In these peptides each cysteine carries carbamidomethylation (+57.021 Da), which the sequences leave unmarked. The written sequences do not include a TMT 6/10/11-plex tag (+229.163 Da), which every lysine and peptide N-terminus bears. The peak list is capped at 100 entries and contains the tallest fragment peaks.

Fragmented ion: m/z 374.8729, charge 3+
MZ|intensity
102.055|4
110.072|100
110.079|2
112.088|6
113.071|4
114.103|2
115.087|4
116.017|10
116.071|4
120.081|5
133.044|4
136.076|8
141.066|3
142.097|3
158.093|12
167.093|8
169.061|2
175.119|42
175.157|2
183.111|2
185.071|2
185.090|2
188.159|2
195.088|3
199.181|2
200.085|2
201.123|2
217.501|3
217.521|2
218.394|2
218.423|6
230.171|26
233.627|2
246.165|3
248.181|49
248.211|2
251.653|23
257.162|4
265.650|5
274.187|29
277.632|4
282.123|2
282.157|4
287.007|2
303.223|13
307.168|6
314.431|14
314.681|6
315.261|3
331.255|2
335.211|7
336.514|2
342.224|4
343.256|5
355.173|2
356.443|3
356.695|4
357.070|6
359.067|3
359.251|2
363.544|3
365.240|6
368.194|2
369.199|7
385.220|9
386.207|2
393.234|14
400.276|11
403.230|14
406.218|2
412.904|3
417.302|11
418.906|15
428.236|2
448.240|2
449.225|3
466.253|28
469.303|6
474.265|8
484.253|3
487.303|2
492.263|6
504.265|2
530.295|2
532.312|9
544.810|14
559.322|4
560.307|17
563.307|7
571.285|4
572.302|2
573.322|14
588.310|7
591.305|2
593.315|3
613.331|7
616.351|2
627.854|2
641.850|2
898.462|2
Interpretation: IGCPPGHR
Posterior probability: 99%
Modified residues: only the fixed ones
Formula: C45[13C]4H80N15[15N]O12S
Intensity explained: 38%
Bond coverage: 6 of 7
Protein: Gamma-tubulin complex component 6 (Tubgcp6, A6K7J3)
Protein positions: 299-306
Precursor neutral mass: 1121.597 Da
Peak assignments:
110.072,imm H
175.119,y1
466.253,y4
230.171,tag ion
560.307,b3
158.093,y1-NH3
400.276,b2
532.312,a3
369.199,y3
563.307,y5
112.088,imm R-NH3
343.256,b1
133.044,imm C(cam)
282.157,y5++
449.225,y4-NH3
315.261,a1
448.240,y4-H2O

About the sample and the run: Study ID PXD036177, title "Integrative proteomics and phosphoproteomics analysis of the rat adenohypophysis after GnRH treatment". Organism of origin: Rattus norvegicus. The enzyme used for digestion was trypsin. Instrument: Q Exactive HF; fragmentation: HCD.